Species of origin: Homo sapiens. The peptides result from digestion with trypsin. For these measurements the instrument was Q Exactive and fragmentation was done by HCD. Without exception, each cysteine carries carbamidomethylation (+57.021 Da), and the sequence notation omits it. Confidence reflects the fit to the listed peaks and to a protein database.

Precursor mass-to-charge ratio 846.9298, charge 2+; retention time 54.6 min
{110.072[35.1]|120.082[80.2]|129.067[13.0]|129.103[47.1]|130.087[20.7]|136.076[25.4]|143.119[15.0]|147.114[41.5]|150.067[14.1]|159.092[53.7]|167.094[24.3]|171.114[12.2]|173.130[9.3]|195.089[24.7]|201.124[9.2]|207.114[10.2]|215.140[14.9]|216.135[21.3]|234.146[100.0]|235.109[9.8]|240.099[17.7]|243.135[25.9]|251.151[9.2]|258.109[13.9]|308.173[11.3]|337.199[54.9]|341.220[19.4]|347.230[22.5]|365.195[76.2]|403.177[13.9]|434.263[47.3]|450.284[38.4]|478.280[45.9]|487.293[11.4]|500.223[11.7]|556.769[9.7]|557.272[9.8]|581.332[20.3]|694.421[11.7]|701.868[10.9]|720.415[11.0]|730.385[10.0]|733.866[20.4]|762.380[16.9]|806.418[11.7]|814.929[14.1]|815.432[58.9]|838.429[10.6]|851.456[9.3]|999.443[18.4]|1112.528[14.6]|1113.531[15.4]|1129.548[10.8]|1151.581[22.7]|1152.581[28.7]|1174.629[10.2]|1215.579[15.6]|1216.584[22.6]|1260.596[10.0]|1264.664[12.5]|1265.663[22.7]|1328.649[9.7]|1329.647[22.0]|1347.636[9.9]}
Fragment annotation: 147.114 (y1) | 234.146 (y2) | 347.230 (y3) | 434.263 (y4) | 581.332 (y5) | 694.421 (y6) | 1215.579 (y10) | 171.114 (b2) | 365.195 (b4) | 478.280 (b5) | 999.443 (b9) | 500.223 (b9^2) | 1112.528 (b10) | 556.769 (b10^2) | 129.103 (y1-H2O) | 130.087 (y1-NH3) | 216.135 (y2-H2O) | 1151.581 (y10-CH4SO) | 1264.664 (y11-CH4SO) | 143.119 (a2) | 337.199 (a4) | 450.284 (a5) | 814.929 (parent-CH4SO^2) | 167.094 (internal GH-CO) | 173.130 (internal SI-CO) | 195.089 (internal GH) | 201.124 (internal SI) | 207.114 (internal FS-CO) | 215.140 (internal EL-CO) | 235.109 (internal FS) | 243.135 (internal EL) | 251.151 (internal HI) | 308.173 (internal LGH) | 110.072 (imm. H) | 120.082 (imm. F) | 557.272 (b10^2+i) | 1113.531 (b10+i) | 1152.581 (y10-CH4SO+i) | 1216.584 (y10+i)
Proposed sequence: GLGHINM[Oxidation]MELFSISK
Match probability: 65%
Other possibilities: GLGHINMM[Oxidation]ELFSISK (confidence 30%)
Positional isomers that this scan does not fully resolve.
From protein: Phosphoenolpyruvate carboxykinase, cytosolic [GTP] (PCK1, P35558)
Protein positions: 568-582